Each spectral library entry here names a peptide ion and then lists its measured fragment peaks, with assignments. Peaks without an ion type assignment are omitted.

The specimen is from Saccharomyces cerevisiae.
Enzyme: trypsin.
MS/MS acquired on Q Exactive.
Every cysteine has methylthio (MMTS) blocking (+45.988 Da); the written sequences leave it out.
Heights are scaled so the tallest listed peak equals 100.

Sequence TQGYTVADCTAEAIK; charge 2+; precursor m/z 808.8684
129.102[16%] y1-H2O
136.075[12%] imm. Y
147.112[31%] y1
201.123[8%] internal TV
230.113[100%] b2
287.134[59%] b3
331.233[10%] y3
460.272[9%] y4
781.360[31%] y7
896.378[13%] y8
967.421[80%] y9
1066.490[56%] y10
1167.539[52%] y11
1387.623[63%] y13
How sure: secure, 99%

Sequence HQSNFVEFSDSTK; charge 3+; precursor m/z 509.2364
110.071[20%] imm. H
120.080[100%] imm. F
129.102[36%] y1-H2O
130.085[20%] y1-NH3
147.112[30%] y1
266.123[21%] b2
467.195[39%] b4
537.248[20%] y5
586.273[8%] a5
614.261[40%] b5
684.315[22%] y6
795.347[12%] y7-H2O
813.357[28%] y7
How sure: secure, 99%

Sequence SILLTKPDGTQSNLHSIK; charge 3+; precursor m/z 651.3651
147.112[19%] y1
173.128[100%] a2
183.114[5%] b2-H2O
201.123[61%] b2
314.205[7%] b3
328.224[5%] internal LLT
347.226[12%] y3
484.284[8%] y4
648.830[13%] y12²⁺
798.440[5%] y7
876.488[6%] y16²⁺
926.493[5%] y8
1084.573[5%] y10
1278.649[6%] y12-H2O
1296.654[35%] y12
How sure: secure, 99%

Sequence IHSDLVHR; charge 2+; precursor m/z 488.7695
72.081[20%] imm. V
86.097[73%] imm. L/I
110.071[58%] imm. H
112.087[8%] imm. R-NH3
158.092[4%] y1-NH3
175.119[52%] y1
185.165[19%] internal LV-CO
201.123[11%] internal DL-CO
213.159[10%] internal LV
223.155[15%] a2
225.098[10%] internal HS
229.117[3%] internal DL
251.149[54%] b2
312.177[9%] y2
423.220[23%] y7-H2O²⁺
432.226[44%] y7²⁺
479.763[15%] precursor-H2O²⁺
524.333[18%] y4
639.352[16%] y5
726.386[100%] y6
863.445[8%] y7
How sure: secure, 99%

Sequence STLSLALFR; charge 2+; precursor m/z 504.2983
74.060[2%] imm. T
86.097[100%] imm. L/I
120.081[8%] imm. F
161.092[21%] a2
171.076[12%] b2-H2O
173.128[3%] internal LS-CO
175.118[17%] y1
185.128[2%] internal LA
187.143[16%] internal TL-CO
189.086[20%] b2
201.123[9%] internal LS
215.138[3%] internal TL
272.158[3%] internal SLA
284.159[12%] b3-H2O
305.161[4%] y2-NH3
322.188[3%] y2
371.192[7%] b4-H2O
385.242[2%] internal LSLA
435.271[12%] y3
506.306[31%] y4
619.389[35%] y5
706.422[71%] y6
819.504[27%] y7
How sure: secure, 99%

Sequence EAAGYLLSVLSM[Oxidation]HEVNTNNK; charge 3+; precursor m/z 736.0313
173.092[61%] a2
201.087[43%] b2
254.113[52%] b3-H2O
261.155[15%] y2
292.129[33%] internal AGY
311.134[69%] b4-H2O
334.177[14%] internal GYL
375.200[14%] y3
474.193[63%] b5-H2O
590.283[48%] y5
651.809[27%] y11²⁺
701.335[15%] y12²⁺
712.855[14%] y13-CH4SO²⁺
744.858[42%] y13²⁺
801.400[43%] y14²⁺
818.397[15%] y7
955.460[100%] y8
1189.524[38%] y10
1285.593[13%] y11-NH3
1302.611[40%] y11
1488.711[14%] y13
How sure: secure, 99%